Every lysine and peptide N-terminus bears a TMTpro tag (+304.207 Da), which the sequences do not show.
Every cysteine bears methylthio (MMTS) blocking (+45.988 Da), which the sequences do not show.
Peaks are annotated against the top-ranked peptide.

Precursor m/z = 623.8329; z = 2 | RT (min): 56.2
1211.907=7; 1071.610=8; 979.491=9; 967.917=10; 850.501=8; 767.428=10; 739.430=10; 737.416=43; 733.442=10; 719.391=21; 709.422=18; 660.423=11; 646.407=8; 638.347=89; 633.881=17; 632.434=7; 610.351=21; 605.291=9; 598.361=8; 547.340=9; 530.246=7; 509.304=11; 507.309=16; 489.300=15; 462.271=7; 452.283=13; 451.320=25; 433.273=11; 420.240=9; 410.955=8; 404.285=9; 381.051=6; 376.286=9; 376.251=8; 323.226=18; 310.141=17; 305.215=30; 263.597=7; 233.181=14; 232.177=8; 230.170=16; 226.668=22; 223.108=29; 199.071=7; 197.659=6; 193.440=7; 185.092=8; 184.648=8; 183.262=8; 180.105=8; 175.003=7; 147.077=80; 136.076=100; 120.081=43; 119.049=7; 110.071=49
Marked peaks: y1 at 147.077, y2 at 310.141, b1 at 452.283, b2 at 509.304, b3 at 638.347, b4 at 737.416, b5 at 850.501, a3 at 610.351, a4 at 709.422, imm F at 120.081, imm Y at 136.076, whole tag at 305.215
Possible identities: {"FGEVISYQ": "99%"}
Bond coverage: 7 of 7
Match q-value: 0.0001
Source protein: Methylated-DNA--protein-cysteine methyltransferase (MGMT, P16455)
Position in protein: 108-115
Species: Homo sapiens
Specificity: one end was not made by the enzyme
Residues whose order the peaks leave open: none

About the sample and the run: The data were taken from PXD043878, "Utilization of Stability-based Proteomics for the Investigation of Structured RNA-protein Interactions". The biological material was derived from Homo sapiens. Conditions of this sample: strain: LNCaP; material: nuclear lysate. Proteins were subjected to digestion with trypsin. Fragmentation was carried out by HCD, with Orbitrap Exploris 480 as the instrument.